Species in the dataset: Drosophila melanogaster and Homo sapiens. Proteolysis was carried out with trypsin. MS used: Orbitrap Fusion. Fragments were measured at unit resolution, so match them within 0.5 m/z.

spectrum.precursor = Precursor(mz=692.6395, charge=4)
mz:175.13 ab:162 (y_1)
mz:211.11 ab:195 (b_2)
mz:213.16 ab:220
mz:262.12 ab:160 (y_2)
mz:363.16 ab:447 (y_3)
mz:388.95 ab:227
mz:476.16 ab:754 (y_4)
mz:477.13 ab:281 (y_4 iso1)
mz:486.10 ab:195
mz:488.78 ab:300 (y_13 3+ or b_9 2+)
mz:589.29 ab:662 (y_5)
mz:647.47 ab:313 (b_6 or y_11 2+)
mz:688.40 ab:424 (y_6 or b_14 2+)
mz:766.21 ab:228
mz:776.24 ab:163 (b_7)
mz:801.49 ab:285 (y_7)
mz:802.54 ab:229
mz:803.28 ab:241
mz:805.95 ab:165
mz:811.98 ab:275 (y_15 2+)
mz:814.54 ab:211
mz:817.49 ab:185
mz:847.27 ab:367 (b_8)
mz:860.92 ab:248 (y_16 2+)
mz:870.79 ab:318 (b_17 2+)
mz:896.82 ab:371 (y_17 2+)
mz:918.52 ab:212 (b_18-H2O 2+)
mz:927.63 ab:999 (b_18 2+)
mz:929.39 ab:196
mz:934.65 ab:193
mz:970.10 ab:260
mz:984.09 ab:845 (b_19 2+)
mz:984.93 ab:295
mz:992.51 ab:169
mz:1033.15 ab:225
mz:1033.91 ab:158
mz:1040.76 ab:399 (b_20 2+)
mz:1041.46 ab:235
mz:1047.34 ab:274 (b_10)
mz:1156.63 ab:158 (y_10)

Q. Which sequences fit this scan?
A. IPPNPQEAEAVSAAVHELLLVLLTSR
Conf.: 95%

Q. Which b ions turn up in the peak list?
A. b2, b7, b8, b10, b17, b18, b19 and b20.